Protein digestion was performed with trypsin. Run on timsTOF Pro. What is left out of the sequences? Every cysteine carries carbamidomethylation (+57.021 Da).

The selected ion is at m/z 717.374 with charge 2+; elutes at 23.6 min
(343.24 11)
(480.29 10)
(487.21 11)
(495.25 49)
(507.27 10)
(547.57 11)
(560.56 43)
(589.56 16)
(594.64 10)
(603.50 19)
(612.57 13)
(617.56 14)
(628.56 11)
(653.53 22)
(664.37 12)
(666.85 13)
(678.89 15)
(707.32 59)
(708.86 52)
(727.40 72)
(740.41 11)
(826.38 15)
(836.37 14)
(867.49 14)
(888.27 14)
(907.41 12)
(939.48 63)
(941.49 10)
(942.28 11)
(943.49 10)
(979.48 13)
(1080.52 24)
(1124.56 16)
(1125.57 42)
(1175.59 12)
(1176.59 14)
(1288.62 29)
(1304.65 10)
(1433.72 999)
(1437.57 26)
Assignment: TRIGVAEPDGQYK (confident)
Modifications: none; Theoretical neutral mass: 1432.7310 Da; Share of listed intensity explained: 76%; Cleavages seen: 7 of 12; Neutral mass: 1432.733 Da
Peak identities:
ion	m/z
y4	495.25
y6	707.32
y7	836.37
y8	907.41
y11	1176.59
y12^2	666.85
b7	727.40
b9	939.48
b11	1124.56
b10-17	979.48
a3	343.24
precursor-17^2	708.86
precursor	1433.72